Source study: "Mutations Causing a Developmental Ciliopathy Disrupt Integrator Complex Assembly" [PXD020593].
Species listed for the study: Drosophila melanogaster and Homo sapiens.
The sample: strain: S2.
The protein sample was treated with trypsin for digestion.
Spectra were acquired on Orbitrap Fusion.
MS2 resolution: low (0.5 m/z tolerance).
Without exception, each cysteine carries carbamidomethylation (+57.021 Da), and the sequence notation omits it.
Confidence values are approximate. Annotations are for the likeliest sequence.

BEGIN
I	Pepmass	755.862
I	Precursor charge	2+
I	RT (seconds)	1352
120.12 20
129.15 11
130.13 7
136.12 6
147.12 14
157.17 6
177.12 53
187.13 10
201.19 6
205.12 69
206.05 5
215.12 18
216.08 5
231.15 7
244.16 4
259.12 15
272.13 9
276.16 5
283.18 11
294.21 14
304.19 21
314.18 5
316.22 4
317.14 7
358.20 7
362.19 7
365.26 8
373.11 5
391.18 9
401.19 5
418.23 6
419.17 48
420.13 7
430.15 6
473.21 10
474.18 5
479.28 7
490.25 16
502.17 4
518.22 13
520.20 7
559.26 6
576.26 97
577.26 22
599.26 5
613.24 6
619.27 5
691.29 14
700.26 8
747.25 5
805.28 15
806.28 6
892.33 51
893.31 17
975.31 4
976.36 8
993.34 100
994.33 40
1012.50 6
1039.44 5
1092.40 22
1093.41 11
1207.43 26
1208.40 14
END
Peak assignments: {"y(1) +K": 147.12, "y(2) +F": 294.21, "y(3) +A": 365.26, "y(4) +N": 479.28, "y(5) +P": 576.26, "y(6) +D": 691.29, "y(7) +N": 805.28, "y(8) +S": 892.33, "y(9) +T": 993.34, "y(10) +V": 1092.40, "y(11) +N[Deamidated]": 1207.43, "b(2) +GF": 205.12, "b(3) +V": 304.19, "b(4) +N[Deamidated]": 419.17, "b(5) +V": 518.22, "b(6) +T": 619.27, "y(1)-H2O": 129.15, "y(5)-NH3": 559.26, "y(9)-H2O": 975.31, "y(9)-NH3": 976.36, "b(2)-H2O": 187.13, "b(4)-H2O": 401.19, "a(2)": 177.12, "a(4)": 391.18, "a(5)": 490.25, "Imm-F": 120.12, "b(4) iso1": 420.13, "y(5) iso1": 577.26, "y(7) iso1": 806.28, "y(8) iso1": 893.31, "y(9) iso1": 994.33, "y(10) iso1": 1093.41, "y(11) iso1": 1208.40}
What it could be:
  GFVN[Deamidated]VTSNDPNAFK - 0.98
Chemical formula: C67H99N17O23 | Matched intensity: 78% | Cleavages seen: 12 of 13 | Protein's organism: Drosophila melanogaster | Neutral mass: 1509.709 Da | Residues whose order the peaks leave open: G1-F2